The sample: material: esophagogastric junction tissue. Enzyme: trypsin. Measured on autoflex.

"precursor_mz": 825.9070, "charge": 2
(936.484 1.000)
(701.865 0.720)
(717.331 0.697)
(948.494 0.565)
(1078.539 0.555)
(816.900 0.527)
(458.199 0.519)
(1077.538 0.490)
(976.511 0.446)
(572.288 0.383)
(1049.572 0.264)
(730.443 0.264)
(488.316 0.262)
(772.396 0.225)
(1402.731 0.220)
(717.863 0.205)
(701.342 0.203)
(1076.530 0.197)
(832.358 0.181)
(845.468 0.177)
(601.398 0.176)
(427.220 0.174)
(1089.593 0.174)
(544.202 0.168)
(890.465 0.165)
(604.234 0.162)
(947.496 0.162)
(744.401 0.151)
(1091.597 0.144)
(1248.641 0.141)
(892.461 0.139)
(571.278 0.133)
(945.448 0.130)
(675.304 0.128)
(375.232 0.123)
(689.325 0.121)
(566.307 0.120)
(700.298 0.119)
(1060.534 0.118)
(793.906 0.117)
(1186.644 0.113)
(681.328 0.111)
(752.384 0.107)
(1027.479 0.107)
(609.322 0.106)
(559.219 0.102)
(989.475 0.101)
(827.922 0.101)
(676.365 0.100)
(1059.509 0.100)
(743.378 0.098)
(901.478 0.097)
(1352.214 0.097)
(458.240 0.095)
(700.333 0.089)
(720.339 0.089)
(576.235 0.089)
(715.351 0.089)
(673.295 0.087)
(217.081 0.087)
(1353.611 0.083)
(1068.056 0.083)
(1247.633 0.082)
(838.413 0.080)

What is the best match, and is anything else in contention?
M[Oxidation]TPSELMDEIISIR
Estimated probability: 99%

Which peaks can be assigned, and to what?
375.232,y3+
427.220,internal PSEL
488.316,y4+
544.202,b5-H2O+
601.398,y5+
675.304,b6+
701.865,y12++
730.443,y6+
743.378,y13-H2O++
752.384,y13++
793.906,precursor-CH4SO++
816.900,precursor-H2O++
845.468,y7+
976.511,y8+
1089.593,y9+
1402.731,y12+

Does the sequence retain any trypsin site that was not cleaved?
No missed cleavages.

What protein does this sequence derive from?
Myoferlin (MYOF, Q9NZM1), residues 251 to 264.

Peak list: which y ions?
y3, y4, y5, y6, y7, y8, y9, y12 and y13.